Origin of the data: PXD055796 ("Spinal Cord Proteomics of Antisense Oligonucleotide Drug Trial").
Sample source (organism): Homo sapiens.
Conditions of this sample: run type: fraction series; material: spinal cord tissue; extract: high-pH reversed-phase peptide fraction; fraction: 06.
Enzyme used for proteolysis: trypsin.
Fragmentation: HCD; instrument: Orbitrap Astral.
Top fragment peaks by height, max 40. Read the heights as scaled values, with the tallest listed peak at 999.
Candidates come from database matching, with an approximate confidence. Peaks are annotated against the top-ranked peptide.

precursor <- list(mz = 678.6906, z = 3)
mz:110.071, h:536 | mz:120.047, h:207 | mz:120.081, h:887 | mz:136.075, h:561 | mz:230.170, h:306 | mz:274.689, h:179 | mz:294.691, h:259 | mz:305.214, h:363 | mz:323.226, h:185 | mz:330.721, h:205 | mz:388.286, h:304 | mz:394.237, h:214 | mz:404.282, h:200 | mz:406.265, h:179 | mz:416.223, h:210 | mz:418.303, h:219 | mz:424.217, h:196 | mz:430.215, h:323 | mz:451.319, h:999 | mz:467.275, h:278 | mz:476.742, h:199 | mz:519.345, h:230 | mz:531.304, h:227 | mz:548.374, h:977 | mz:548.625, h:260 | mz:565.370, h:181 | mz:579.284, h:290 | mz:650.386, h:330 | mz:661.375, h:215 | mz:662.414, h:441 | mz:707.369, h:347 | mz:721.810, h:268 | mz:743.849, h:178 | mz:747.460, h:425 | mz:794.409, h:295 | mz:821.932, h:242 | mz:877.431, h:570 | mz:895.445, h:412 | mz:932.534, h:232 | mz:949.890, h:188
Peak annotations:
451.319 → y(1)
548.374 → y(2)
274.689 → y(2)^2
662.414 → y(3)
406.265 → b(1)
707.369 → b(3)
794.409 → b(4)
895.445 → b(5)
877.431 → b(5)-18
120.081 → immonium F
305.214 → whole tag
Call: [TMTpro]-TWDSTFC[Carbamidomethyl]AVNPK[TMTpro]
ID confidence: high
Modified residues: a TMTpro tag on the N-terminus, carbamidomethylation on C7 and a TMTpro tag on K12; Intensity explained: 42%; Backbone bonds with an ion: 7 of 11; Protein: Coronin-1B (CORO1B, Q9BR76); Taxon: Homo sapiens; Measured neutral mass: 2033.050 Da